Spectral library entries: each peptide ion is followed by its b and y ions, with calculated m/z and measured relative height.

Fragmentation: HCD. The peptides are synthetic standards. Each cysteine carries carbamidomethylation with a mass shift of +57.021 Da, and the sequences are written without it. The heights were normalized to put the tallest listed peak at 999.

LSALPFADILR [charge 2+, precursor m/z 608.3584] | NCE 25
201.123; I=40 b2
272.160; I=350 b3
385.245; I=170 b4
416.240; I=230 y7++
472.782; I=60 y8++
516.314; I=10 y4
587.351; I=20 y5
734.420; I=30 y6
831.472; I=999 y7
944.556; I=30 y8
1015.594; I=40 y9
1102.625; I=20 y10

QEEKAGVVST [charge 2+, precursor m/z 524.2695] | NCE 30
120.066; I=999 y1
207.098; I=829 y2
258.108; I=110 b2
306.166; I=60 y3
387.151; I=90 b3
464.740; I=70 b9++
661.388; I=220 y7
742.373; I=150 b7
790.430; I=170 y8
841.441; I=160 b8
928.473; I=80 b9

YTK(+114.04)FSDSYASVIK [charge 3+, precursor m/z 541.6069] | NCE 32
147.113; I=240 y1
260.197; I=350 y2
265.118; I=160 b2
340.703; I=50 y6++
359.265; I=90 y3
446.297; I=460 y4
472.211; I=40 b7++
507.256; I=100 b3
517.334; I=999 y5
654.325; I=50 b4
679.851; I=80 y11++
680.398; I=460 y6
730.375; I=50 y12++
741.357; I=40 b5
767.430; I=350 y7
856.384; I=60 b6
882.457; I=180 y8
943.416; I=110 b7
969.489; I=220 y9
1116.557; I=180 y10

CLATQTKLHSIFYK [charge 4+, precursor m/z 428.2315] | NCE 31
147.113; I=908 y1
229.126; I=45 y3++
274.122; I=545 b2
310.176; I=863 y2
345.159; I=409 b3
397.713; I=227 y6++
454.255; I=227 y7++
455.922; I=454 y11+++
457.245; I=999 y3
479.601; I=227 y12+++
518.303; I=182 y8++
568.827; I=590 y9++
570.329; I=363 y4
570.795; I=136 b10++
632.856; I=227 y10++
657.361; I=636 y5
683.380; I=409 y11++
718.898; I=136 y12++
794.420; I=272 y6
907.504; I=227 y7
1035.599; I=45 y8
1136.646; I=45 y9

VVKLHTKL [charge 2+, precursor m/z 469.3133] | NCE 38
132.102; I=221 y1
199.144; I=326 b2
260.197; I=558 y2
361.245; I=747 y3
370.245; I=242 y6++
419.779; I=200 y7++
440.323; I=147 b4
498.303; I=988 y4
611.388; I=579 y5
739.482; I=999 y6
838.551; I=326 y7

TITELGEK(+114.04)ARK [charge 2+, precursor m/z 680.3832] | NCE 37
147.113; I=70 y1
215.139; I=470 b2
303.214; I=30 y2
316.187; I=140 b3
374.251; I=90 y3
401.730; I=50 y6++
445.229; I=90 b4
458.272; I=170 y7++
573.317; I=170 y9++
616.389; I=180 y4
745.432; I=160 y5
802.453; I=999 y6
915.537; I=689 y7
1044.580; I=340 y8
1145.627; I=909 y9

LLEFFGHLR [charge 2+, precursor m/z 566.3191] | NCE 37
175.119; I=230 y1
227.175; I=410 b2
241.645; I=30 y4++
288.203; I=90 y2
315.180; I=60 y5++
356.218; I=110 b3
388.714; I=50 y6++
425.262; I=70 y3
453.235; I=20 y7++
482.283; I=400 y4
509.777; I=40 y8++
629.352; I=519 y5
776.420; I=689 y6
905.463; I=999 y7
1018.547; I=200 y8

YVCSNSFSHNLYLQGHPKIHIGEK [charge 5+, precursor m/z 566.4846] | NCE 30
147.113; I=320 y1
167.092; I=90 y3++
263.139; I=689 b2
333.177; I=410 y3
423.170; I=80 b3
446.261; I=230 y4
461.279; I=709 y8++
529.809; I=80 y9++
558.320; I=320 y10++
583.320; I=90 y5
622.349; I=330 y11++
628.680; I=280 y16+++
657.690; I=400 y17+++
678.891; I=749 y12++
696.404; I=110 y6
706.713; I=380 y18+++
735.724; I=899 y19+++
760.423; I=709 y13++
773.738; I=689 y20+++
802.749; I=959 y21+++
816.965; I=500 y14++
856.092; I=290 y22+++
873.986; I=649 y15++
921.552; I=999 y8
942.516; I=80 y16++
986.032; I=180 y17++
1115.632; I=180 y10

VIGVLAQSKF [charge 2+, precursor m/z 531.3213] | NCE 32
166.086; I=200 y1
213.160; I=380 b2
270.181; I=470 b3
294.181; I=100 y2
369.250; I=70 b4
381.213; I=170 y3
481.787; I=20 y9++
509.272; I=130 y4
580.309; I=260 y5
693.393; I=360 y6
792.461; I=60 y7
849.483; I=999 y8
962.567; I=110 y9